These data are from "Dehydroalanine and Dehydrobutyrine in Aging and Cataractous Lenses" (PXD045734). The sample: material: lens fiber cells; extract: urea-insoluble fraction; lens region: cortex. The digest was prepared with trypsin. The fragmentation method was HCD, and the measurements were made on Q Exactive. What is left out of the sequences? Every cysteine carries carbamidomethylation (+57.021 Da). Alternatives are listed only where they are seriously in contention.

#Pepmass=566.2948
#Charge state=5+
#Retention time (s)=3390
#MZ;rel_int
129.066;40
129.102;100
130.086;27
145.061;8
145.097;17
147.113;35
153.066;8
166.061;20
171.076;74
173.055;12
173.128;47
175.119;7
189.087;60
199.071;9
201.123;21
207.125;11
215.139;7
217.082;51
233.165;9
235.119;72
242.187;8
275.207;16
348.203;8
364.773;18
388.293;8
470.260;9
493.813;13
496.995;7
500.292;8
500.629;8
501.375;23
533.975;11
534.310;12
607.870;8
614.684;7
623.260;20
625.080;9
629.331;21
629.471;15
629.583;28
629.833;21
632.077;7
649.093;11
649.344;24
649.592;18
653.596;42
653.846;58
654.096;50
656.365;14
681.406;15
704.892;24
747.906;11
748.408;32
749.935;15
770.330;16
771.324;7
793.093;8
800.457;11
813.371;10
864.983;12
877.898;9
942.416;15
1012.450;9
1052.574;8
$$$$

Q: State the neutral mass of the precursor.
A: Mass (neutral) 2826.438 Da, computed as (m/z − 1.00728) × 5.

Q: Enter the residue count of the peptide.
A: Number of residues: 23.

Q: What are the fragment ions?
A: 147.113 [y1 +K]; 275.207 [y2 +K]; 388.293 [y3 +I]; 501.375 [y4 +L]; 629.471 [y5 +K]; 364.773 [y6++ +V]; 493.813 [y8++ +EE]; 607.870 [y10++ +LD]; 681.406 [y11++ +F]; 749.935 [y12++ +H]; 500.292 [y12+++]; 800.457 [y13++ +T]; 533.975 [y13+++]; 864.983 [y14++ +E]; 614.684 [y15+++ +L]; 1052.574 [y17++ +DF]; 793.093 [y19+++ +LC]; 217.082 [b2 +TD]; 129.102 [y1-H2O]; 130.086 [y1-NH3]; 199.071 [b2-H2O]; 189.087 [a2]; 348.203 [int. PHL]; 623.260 [int. PHLCD]; 770.330 [int. PHLCDF]; 500.629 [y12+++ iso1]; 534.310 [y13+++ iso1]

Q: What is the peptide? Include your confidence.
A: TDPHLCDFLETHFLDEEVKLIKK
Estimated confidence: near certain
Also possible: none close

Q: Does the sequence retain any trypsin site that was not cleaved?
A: Missed cleavages: 2; C-terminal to K19 and K22.

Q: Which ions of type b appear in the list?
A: b2.

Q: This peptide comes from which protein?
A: Ferritin light chain (FTL, P02792), residues 122 to 144.